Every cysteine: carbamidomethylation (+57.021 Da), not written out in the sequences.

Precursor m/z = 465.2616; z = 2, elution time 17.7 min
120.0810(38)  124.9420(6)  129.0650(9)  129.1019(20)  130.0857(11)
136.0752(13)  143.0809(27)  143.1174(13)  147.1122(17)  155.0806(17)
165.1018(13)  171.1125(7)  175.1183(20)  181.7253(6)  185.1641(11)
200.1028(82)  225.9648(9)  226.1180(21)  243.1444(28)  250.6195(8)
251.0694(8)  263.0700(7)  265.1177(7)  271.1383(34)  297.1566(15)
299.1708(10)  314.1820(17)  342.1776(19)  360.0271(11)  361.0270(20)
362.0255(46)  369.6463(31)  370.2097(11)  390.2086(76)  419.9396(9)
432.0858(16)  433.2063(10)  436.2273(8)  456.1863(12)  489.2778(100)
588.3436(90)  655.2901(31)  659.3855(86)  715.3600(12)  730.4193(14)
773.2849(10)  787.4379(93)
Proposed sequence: AAGAAVVGTGR
Certainty: 99%
Mods: none
Chemical formula: C38H68N14O13
Error: -0.4 ppm
Matched intensity: 61%
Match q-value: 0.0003
Precursor neutral mass: 928.509 Da
Order not shown by the fragments: G8-G10
Assignments: y1 at 175.1183, y4 at 390.2086, y5 at 489.2778, y6 at 588.3436, y7 at 659.3855, y8 at 730.4193, y9 at 787.4379, b2 at 143.0809, b3 at 200.1028, b4 at 271.1383, b5 at 342.1776, a4 at 243.1444, a5 at 314.1820, int AG at 129.0650, int AV-CO at 143.1174, int AV at 171.1125, int GAAV at 299.1708

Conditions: Proteins were proteolysed with trypsin. How were the spectra acquired? On Q Exactive HF, using HCD.